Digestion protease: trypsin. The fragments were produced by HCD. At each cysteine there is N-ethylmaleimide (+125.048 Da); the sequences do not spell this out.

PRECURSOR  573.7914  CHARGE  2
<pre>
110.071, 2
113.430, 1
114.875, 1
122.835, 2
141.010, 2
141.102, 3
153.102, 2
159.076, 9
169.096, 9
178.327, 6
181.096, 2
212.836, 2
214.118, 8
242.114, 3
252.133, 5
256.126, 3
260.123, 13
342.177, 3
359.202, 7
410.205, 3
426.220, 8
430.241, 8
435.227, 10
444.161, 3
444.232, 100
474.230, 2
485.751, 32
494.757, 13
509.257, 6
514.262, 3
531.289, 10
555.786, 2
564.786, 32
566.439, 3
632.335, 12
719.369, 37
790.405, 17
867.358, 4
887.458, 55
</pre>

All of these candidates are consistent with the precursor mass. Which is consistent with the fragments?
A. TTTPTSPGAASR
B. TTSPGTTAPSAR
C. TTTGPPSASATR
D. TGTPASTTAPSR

D

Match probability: 99%
Peak labels: 359.202: y3, 430.241: y4, 531.289: y5, 632.335: y6, 719.369: y7, 790.405: y8, 887.458: y9, 444.232: y9^2, 494.757: y10^2, 159.076: b2, 260.123: b3, 342.177: y3-NH3, 514.262: y5-NH3, 435.227: y9-H2O^2, 485.751: y10-H2O^2, 242.114: b3-H2O, 410.205: b5-H2O, 564.786: prec-H2O^2, 141.102: internal-PA-CO, 169.096: internal-PA